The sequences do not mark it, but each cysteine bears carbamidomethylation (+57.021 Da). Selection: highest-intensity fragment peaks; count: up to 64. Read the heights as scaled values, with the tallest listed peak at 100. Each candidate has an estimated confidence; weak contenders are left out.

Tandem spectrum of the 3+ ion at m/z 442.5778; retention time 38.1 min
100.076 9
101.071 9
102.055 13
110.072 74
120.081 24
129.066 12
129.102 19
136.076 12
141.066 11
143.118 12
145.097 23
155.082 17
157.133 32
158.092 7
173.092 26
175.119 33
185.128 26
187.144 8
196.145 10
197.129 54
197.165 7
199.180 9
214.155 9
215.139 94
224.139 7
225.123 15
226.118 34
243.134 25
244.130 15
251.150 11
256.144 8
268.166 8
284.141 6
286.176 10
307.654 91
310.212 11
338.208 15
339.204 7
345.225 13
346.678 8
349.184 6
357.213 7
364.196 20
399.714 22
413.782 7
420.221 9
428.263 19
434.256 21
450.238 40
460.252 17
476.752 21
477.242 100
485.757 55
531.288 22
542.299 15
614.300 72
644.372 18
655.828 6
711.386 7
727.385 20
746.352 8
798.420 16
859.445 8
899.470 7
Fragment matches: y1 at 175.12, y3 at 349.18, y4 at 420.22, y5 at 477.24, y6 at 614.30, y6^2 at 307.65, y7 at 727.39, y7^2 at 364.20, y8 at 798.42, y8^2 at 399.71, y9 at 899.47, y9^2 at 450.24, y10^2 at 485.76, y11^2 at 542.30, b2 at 243.13, y1-NH3 at 158.09, y10-H2O^2 at 476.75, b2-H2O at 225.12, b3-H2O at 338.21, a1 at 102.06, a2 at 215.14, internal GA-CO at 101.07, internal GA at 129.07, internal AT-CO at 145.10, internal AT-H2O at 155.08, internal IA-CO at 157.13, internal AT at 173.09, internal IA at 185.13, internal ATA-H2O at 226.12, internal ATA at 244.13, internal LH at 251.15, internal IAT-H2O at 268.17, internal IAT at 286.18, internal IATA at 357.21, imm(H) at 110.07
Top hit: ELIATALHGASSR
Chance of being right: 99%
Runners-up: -
Modified residues: none | Elemental formula: C56H96N18O19 | Calculated mass: 1324.7099 Da | Share of listed intensity explained: 73% | Backbone bonds with an ion: 10 of 12 | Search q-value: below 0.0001 | Source protein: Sigma-54 dependent DNA-binding response regulator (MXAN_3555, Q1D6H5) | Observed mass: 1324.712 Da | Order not shown by the fragments: E1-L2

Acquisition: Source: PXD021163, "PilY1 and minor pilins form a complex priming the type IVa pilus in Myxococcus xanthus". The sample derives from Myxococcus xanthus DK 1622. Conditions of this sample: strain: DK1622 derivative. Cleaved with trypsin. The peptides were measured on Q Exactive.